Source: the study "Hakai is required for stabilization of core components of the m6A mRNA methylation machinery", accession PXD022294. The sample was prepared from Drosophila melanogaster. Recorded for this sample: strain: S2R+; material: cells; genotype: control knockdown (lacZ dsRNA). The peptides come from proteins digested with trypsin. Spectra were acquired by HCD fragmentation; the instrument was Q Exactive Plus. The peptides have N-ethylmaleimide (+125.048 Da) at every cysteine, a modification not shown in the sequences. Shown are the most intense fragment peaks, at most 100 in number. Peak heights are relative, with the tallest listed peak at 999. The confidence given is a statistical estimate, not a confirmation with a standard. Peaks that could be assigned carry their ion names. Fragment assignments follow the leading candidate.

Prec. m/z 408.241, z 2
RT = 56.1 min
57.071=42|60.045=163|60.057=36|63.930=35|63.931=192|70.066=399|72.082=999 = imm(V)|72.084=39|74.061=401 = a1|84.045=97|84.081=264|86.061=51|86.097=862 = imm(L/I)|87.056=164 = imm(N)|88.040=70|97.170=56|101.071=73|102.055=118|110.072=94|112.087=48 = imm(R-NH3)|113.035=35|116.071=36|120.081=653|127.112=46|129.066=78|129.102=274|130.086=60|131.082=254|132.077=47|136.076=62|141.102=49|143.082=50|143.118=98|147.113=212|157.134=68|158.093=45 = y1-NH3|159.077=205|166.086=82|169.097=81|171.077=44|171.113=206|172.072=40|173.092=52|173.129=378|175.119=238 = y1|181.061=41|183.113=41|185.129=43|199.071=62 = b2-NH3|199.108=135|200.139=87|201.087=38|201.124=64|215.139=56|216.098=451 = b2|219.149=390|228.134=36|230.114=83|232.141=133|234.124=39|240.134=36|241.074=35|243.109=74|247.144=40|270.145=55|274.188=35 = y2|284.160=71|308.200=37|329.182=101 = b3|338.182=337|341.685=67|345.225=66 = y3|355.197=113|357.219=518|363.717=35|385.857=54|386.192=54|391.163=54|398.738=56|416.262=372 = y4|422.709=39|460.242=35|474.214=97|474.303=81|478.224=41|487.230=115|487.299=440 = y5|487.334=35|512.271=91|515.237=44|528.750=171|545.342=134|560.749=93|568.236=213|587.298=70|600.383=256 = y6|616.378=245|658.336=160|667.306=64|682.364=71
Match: TNLAAAVR
Certainty: very high
Mods: none
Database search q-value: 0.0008
Neutral mass: 814.467 Da
Order not fixed by the main ion series: T1-N2
Another precursor seems to contribute: SAAIACR (2+, m/z 408.71): 159.077 b2 | 230.114 b3 | 474.214 y3 | 587.298 y4 | 658.336 y5